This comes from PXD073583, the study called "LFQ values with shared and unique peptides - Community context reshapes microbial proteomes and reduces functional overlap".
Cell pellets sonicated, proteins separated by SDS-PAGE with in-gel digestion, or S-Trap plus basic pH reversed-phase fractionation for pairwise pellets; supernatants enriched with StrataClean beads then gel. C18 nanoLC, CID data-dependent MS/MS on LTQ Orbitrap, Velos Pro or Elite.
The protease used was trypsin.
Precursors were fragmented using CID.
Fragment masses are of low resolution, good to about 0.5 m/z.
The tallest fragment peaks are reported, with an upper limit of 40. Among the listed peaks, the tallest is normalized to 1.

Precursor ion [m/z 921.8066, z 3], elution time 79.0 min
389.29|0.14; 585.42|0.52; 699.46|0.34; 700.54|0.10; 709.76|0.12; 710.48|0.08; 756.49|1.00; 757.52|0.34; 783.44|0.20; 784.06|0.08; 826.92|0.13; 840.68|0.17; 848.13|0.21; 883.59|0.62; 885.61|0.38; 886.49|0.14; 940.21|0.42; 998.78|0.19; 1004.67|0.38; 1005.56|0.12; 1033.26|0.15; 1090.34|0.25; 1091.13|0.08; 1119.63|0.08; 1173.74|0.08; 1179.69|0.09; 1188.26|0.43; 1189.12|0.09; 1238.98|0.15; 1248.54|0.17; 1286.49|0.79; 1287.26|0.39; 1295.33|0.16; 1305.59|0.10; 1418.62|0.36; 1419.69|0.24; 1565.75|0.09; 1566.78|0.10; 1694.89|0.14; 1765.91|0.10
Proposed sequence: ILPYQQNDFEGLFEALEGNPVTIR (high, 99%)
Mods: none | Chemical formula: C126H191N31O39 | Mass error: +2.3 ppm | Explained intensity: 87% | Bond coverage: 14 of 23 | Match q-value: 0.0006 | Protein match: Pyruvate, phosphate dikinase (SAMN02745229_00955, A0A1M5W8Z3) | Protein positions: 597-620 | Observed mass: 2762.398 Da
Marked peaks:
y3: 389.29
y5: 585.42
y6: 699.46
y6 isotope: 700.54
b12^2: 709.76
y7: 756.49
y7 isotope: 757.52
b13^2: 783.44
b14^2: 848.13
b15^2: 883.59
y8: 885.61
y8 isotope: 886.49
b16^2: 940.21
y9: 998.78
b17^2: 1004.67
b18^2: 1033.26
b19^2: 1090.34
b9: 1119.63
b21^2: 1188.26
b22^2: 1238.98
b10: 1248.54
b23-18^2: 1286.49
b23^2: 1295.33
b11: 1305.59
b12: 1418.62
b12 isotope: 1419.69
b13: 1565.75
b13 isotope: 1566.78
b14: 1694.89
b15: 1765.91